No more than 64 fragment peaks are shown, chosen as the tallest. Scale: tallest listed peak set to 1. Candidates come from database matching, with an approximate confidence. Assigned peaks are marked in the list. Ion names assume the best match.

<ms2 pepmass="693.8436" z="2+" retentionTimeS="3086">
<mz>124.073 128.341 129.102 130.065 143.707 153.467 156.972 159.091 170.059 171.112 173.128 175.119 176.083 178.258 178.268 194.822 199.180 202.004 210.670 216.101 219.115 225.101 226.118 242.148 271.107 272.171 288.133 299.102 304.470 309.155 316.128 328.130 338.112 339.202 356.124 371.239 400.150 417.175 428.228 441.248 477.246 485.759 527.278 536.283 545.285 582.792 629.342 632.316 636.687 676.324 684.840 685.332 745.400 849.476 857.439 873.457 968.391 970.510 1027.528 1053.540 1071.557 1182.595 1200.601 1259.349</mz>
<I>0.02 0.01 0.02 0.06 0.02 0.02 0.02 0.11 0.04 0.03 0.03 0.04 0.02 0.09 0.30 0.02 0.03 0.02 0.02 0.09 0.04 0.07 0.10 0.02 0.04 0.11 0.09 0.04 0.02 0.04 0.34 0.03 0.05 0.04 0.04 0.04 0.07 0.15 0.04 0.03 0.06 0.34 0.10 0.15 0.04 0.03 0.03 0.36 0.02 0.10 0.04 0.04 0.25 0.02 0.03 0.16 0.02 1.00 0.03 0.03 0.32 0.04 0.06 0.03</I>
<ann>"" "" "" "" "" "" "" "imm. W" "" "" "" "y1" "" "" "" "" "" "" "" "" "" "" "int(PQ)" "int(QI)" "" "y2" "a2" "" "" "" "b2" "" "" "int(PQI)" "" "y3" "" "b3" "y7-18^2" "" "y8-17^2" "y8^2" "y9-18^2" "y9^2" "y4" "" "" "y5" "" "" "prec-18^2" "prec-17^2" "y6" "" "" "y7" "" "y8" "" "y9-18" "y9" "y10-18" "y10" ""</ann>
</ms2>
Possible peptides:
#1 WETPQISC[Propionamide]VPR | 90%
Molecular formula: C61H95N17O18S
Mass error: -2.5 ppm
Share of listed intensity explained: 71%
Bond coverage: 10 of 10
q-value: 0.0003
Protein: Brevican core protein (BCAN, A0A096NDK6)
Precursor neutral mass: 1385.673 Da
Stretches of unproven order: none

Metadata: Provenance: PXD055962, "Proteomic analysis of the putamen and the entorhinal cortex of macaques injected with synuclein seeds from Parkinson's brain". The peptides result from digestion with trypsin. Measured on Orbitrap Fusion Lumos (HCD).